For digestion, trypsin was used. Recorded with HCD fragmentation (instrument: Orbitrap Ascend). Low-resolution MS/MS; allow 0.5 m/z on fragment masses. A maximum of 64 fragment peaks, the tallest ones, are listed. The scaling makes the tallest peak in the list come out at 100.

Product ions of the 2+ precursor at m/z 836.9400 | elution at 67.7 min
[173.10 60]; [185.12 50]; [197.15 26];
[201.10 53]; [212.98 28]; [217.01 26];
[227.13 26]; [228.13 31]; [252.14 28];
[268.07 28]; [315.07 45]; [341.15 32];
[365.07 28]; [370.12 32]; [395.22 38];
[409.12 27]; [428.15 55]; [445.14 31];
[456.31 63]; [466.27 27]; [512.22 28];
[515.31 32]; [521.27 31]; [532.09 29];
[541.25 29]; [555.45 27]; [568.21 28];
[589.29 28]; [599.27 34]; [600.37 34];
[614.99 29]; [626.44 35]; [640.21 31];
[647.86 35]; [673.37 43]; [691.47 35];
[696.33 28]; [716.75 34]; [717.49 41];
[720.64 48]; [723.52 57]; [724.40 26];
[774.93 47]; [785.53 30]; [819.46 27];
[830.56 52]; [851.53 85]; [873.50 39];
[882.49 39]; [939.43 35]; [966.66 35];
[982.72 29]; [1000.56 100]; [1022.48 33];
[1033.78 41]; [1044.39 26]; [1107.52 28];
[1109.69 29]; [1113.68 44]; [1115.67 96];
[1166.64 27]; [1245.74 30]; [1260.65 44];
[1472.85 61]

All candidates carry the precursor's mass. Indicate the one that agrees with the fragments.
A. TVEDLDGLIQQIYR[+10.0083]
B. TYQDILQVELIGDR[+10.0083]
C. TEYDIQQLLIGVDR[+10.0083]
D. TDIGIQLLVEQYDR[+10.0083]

A
Matched b and y ions stand at 11 for A, 2 for B, 3 for C and 5 for D.

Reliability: near certain, 99%
Peak annotations: 185.12 y1, 589.29 y4, 717.49 y5, 830.56 y6, 1000.56 y8, 1115.67 y9, 614.99 y10^2+, 1472.85 y12, 201.10 b2, 445.14 b4, 673.37 b6, 173.10 a2